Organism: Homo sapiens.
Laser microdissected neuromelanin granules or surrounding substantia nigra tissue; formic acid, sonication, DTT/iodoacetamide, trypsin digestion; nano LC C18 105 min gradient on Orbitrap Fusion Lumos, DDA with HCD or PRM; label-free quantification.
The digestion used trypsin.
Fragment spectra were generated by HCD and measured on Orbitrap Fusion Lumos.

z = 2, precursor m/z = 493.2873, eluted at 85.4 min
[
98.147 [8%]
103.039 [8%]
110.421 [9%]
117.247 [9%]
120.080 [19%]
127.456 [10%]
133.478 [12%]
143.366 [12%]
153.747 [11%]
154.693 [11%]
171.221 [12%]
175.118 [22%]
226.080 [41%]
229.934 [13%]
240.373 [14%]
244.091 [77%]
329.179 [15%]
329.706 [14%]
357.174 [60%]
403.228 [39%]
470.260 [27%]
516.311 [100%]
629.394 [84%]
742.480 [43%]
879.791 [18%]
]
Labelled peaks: b2-H2O = 226.080, b2 = 244.091, a3 = 329.179, b3 = 357.174, y3 = 403.228, b4 = 470.260, y4 = 516.311, y5 = 629.394, y6 = 742.480
Possible sequences: {"ENILLQQK": "confident, 98%"}
PTMs: none; Formula: C43H76N12O14; Precursor error: -0.4 ppm; Matched intensity: 71%; Bond coverage: 4 of 7; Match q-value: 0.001; Protein's organism: Homo sapiens; Observed mass: 984.560 Da